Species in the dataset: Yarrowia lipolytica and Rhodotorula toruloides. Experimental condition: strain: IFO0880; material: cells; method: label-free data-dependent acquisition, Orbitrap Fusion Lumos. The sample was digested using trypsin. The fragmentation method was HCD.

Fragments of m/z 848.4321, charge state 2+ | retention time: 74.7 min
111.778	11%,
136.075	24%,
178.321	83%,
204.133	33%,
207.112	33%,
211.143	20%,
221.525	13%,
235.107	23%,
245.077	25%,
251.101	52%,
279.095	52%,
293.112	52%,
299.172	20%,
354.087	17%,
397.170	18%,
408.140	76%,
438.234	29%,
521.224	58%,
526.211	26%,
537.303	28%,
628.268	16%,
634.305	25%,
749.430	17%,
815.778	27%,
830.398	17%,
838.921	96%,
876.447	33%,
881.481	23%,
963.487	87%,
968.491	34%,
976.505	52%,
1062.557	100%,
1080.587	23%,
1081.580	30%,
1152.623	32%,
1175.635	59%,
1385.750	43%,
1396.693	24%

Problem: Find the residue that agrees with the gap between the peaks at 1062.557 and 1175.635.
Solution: The gap comes to 113.078. The residue that fits is leucine or isoleucine (L/I), residue mass 113.084.

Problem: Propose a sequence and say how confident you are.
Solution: DYELLVSRPLAQEY (confidence 99%)

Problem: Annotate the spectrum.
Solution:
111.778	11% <?>,
136.075	24% <imm(Y)>,
178.321	83% <?>,
204.133	33% <?>,
207.112	33% <?>,
211.143	20% <internal PL>,
221.525	13% <?>,
235.107	23% <?>,
245.077	25% <?>,
251.101	52% <a2>,
279.095	52% <b2>,
293.112	52% <y2-18>,
299.172	20% <?>,
354.087	17% <?>,
397.170	18% <?>,
408.140	76% <b3>,
438.234	29% <?>,
521.224	58% <b4>,
526.211	26% <?>,
537.303	28% <?>,
628.268	16% <?>,
634.305	25% <b5>,
749.430	17% <?>,
815.778	27% <?>,
830.398	17% <?>,
838.921	96% <?>,
876.447	33% <y7>,
881.481	23% <?>,
963.487	87% <y8>,
968.491	34% <?>,
976.505	52% <b8>,
1062.557	100% <y9>,
1080.587	23% <?>,
1081.580	30% <?>,
1152.623	32% <?>,
1175.635	59% <y10>,
1385.750	43% <b12>,
1396.693	24% <?>

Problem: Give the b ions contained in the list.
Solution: b2, b3, b4, b5, b8 and b12.